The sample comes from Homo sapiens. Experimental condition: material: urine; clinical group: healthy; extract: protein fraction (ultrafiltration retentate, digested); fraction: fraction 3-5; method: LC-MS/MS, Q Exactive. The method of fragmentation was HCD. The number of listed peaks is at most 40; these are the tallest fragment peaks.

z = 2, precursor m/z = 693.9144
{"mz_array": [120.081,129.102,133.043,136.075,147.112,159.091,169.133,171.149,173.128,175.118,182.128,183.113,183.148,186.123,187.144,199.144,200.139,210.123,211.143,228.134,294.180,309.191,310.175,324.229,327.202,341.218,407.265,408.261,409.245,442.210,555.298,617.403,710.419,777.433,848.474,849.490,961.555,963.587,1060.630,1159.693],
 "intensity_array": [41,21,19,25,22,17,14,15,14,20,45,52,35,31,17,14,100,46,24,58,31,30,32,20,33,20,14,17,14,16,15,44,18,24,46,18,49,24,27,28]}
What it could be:
1) QVVVLAC(+57.02)PLIFK	99%
Mods: carbamidomethylation on C7 | Chemical formula: C66H111N15O15S | Error: +2.7 ppm | Backbone bonds with an ion: 9 of 11 | From protein: Vasoactive intestinal polypeptide receptor 1 (VIPR1, P32241) | Protein's organism: Homo sapiens
Marked peaks: 120.08 -> F immonium | 129.10 -> y1-18 | 133.04 -> C(cam) immonium | 147.11 -> y1 | 171.15 -> internal-VV-28 | 183.15 -> internal-PL-28 | 199.14 -> internal-VV | 200.14 -> a2 | 210.12 -> b2-18 | 211.14 -> internal-PL | 228.13 -> b2 | 294.18 -> y2 | 309.19 -> b3-18 | 310.18 -> b3-17 | 324.23 -> internal-PLI | 327.20 -> b3 | 407.27 -> y3 | 408.26 -> b4-18 | 409.25 -> b4-17 | 442.21 -> internal-LAC(+57.02)P | 617.40 -> y5 | 777.43 -> y6 | 848.47 -> y7 | 961.56 -> y8 | 1060.63 -> y9 | 1159.69 -> y10